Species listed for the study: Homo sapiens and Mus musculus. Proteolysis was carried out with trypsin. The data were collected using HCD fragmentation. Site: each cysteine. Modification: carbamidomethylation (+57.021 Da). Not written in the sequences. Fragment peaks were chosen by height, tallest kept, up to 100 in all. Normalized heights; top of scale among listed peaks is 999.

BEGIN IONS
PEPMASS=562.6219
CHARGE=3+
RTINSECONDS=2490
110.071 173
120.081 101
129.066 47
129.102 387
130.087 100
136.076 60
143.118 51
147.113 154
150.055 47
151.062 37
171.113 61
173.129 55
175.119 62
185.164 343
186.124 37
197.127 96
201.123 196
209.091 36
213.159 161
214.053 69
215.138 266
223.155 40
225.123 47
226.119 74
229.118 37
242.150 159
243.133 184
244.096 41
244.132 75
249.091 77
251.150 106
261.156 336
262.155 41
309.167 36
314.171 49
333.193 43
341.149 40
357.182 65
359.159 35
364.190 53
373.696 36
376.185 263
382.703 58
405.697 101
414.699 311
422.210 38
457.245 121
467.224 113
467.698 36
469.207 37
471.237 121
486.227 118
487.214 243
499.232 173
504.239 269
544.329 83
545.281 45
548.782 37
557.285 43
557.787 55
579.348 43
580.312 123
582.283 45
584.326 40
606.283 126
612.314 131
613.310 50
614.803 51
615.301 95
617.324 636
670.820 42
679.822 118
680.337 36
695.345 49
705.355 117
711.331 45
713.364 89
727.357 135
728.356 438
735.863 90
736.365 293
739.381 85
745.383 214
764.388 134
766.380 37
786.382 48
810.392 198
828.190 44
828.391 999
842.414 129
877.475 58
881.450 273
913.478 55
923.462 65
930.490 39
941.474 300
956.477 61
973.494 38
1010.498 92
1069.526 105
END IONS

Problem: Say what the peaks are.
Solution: 110.071 [immonium H]; 129.102 [y1-H2O]; 130.087 [y1-NH3]; 147.113 [y1]; 197.127 [internal LT-H2O]; 201.123 [internal DI-CO]; 215.138 [internal LT]; 223.155 [internal LH-CO]; 229.118 [internal DI]; 242.150 [internal IQ]; 244.132 [y2-NH3]; 249.091 [b2]; 251.150 [internal LH]; 261.156 [y2]; 309.167 [y5++]; 357.182 [b6++]; 359.159 [y3-NH3]; 364.190 [y6-H2O++]; 376.185 [y3]; 405.697 [b7-H2O++]; 414.699 [b7++]; 467.224 [internal HLTD]; 471.237 [b8++]; 486.227 [y4-H2O]; 487.214 [y4-NH3]; 499.232 [b4]; 504.239 [y4]; 612.314 [b5]; 617.324 [y5]; 713.364 [b6]; 728.356 [y6-NH3]; 745.383 [y6]; 764.388 [b7-CH4SO]; 828.391 [b7]; 877.475 [b8-CH4SO]; 913.478 [a8]; 923.462 [b8-H2O]; 941.474 [b8]; 973.494 [y8]; 1069.526 [b9]

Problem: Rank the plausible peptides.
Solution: TM[Oxidation]LHLTDIQLQDNK (prob. 99%)

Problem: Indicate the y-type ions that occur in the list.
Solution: y1, y2, y3, y4, y5, y6 and y8.

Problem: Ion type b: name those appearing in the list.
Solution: b2, b4, b5, b6, b7, b8 and b9.